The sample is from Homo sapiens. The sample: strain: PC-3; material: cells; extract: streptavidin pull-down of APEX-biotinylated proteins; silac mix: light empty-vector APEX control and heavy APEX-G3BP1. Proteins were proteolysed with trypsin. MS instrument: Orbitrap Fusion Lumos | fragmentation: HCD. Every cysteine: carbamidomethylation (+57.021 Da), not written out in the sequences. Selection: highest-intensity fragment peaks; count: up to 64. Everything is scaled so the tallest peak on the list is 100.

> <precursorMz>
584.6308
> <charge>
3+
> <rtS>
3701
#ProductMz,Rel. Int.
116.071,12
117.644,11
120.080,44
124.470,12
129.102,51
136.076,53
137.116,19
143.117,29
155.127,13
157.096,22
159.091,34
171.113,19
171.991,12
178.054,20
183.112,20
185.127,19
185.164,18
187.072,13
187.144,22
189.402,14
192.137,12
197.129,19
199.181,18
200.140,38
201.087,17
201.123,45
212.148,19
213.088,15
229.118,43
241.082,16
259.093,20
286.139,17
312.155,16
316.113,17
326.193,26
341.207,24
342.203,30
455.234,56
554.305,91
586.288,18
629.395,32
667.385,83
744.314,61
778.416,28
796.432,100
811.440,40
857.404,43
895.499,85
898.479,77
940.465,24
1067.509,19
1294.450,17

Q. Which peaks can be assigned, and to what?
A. 129.102 (VG-CO internal); 137.116 (y1-H2O); 155.127 (y1); 157.096 (VG internal); 185.127 (AI internal); 187.072 (GE internal); 201.087 (EA internal); 201.123 (EV-CO internal); 212.148 (y2); 229.118 (EV internal); 241.082 (b2-H2O); 259.093 (b2); 286.139 (EVG internal); 316.113 (GEE internal); 326.193 (y3); 342.203 (IVE internal); 455.234 (y4); 554.305 (y5); 667.385 (y6); 744.314 (b7); 778.416 (y7-H2O); 796.432 (y7); 857.404 (b8); 895.499 (y8); 1067.509 (b10-H2O)

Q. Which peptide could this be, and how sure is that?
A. EEVGEEAIVELVENGK[+8.0142]
ID confidence: 0.99

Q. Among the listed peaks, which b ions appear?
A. b2, b7 and b8.

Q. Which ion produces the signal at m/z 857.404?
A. The m/z 857.404 peak is b8, meaning the first 8 residues (EEVGEEAI), charge 1+.